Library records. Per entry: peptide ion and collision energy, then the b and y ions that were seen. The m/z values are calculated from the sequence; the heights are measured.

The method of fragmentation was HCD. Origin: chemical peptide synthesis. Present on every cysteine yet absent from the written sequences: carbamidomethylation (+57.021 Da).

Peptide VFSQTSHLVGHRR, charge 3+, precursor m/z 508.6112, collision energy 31
175.119 40 y1
247.144 70 b2
437.760 20 y7^2
481.276 40 y8^2
531.799 130 y9^2
595.829 100 y10^2
639.345 999 y11^2
712.879 340 y12^2

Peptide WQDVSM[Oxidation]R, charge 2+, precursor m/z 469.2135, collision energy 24
175.119 70 y1
315.145 260 b2
322.154 20 y2
376.174 40 y6^2
409.186 130 y3
430.172 50 b3
508.255 170 y4
623.282 999 y5
751.340 380 y6

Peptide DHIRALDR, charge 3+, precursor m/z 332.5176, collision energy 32
175.119 539 y1
253.093 370 b2
261.643 50 b4^2
290.146 180 y2
315.688 240 y5^2
353.703 30 b6^2
366.177 40 b3
372.230 999 y6^2
403.230 150 y3
440.759 70 y7^2
474.267 390 y4
706.399 40 b6

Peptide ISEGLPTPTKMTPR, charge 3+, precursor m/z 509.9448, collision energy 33
175.119 100 y1
201.123 350 b2
272.172 60 y2
316.681 30 y5^2
367.205 20 y6^2
373.219 80 y3
387.187 130 b4
415.731 739 y7^2
466.255 190 y8^2
500.271 20 b5
504.260 150 y4
514.781 999 y9^2
571.324 130 y10^2
597.324 30 b6
599.834 440 y11^2
632.355 100 y5
664.356 500 y12^2
677.358 20 b13^2
707.872 909 y13^2
733.403 80 y6
830.455 659 y7
931.503 140 y8
1028.556 959 y9
1198.661 20 y11

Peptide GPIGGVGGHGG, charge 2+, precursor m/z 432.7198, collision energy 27
133.061 30 y2
155.081 599 b2
268.166 150 b3
270.120 70 y3
325.187 80 b4
327.141 30 y4
355.683 30 y9^2
366.693 20 b9^2
382.208 20 b5
384.163 140 y5
404.209 110 y10^2
481.277 30 b6
483.231 60 y6
540.253 210 y7
597.274 999 y8
710.358 270 y9

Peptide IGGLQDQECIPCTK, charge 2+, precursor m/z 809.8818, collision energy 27
147.113 20 y1
171.113 20 b2
228.134 110 b3
248.160 40 y2
341.218 40 b4
408.191 50 y3
469.277 40 b5
505.244 999 y4
584.304 40 b6
618.328 50 y5
639.776 30 y10^2
696.318 10 y11^2
712.362 20 b7
724.829 10 y12^2
753.340 20 y13^2
778.359 90 y6
841.405 20 b8
907.401 90 y7
1001.436 60 b9
1035.460 70 y8
1114.520 100 b10
1150.487 180 y9
1278.545 90 y10
1505.672 10 y13

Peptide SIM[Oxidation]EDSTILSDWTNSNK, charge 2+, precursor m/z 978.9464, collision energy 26
147.113 40 y1
201.123 60 b2
261.156 70 y2
348.159 120 b3
462.231 170 y4
477.201 50 b4
563.278 280 y5
592.228 220 b5
679.260 40 b6
749.358 160 y6
780.308 50 b7
864.385 300 y7
878.888 240 y15^2
893.392 180 b8
951.417 969 y8
1006.476 60 b9
1064.501 999 y9
1177.585 250 y10
1278.632 190 y11
1365.664 190 y12
1480.691 60 y13
1609.705 70 b14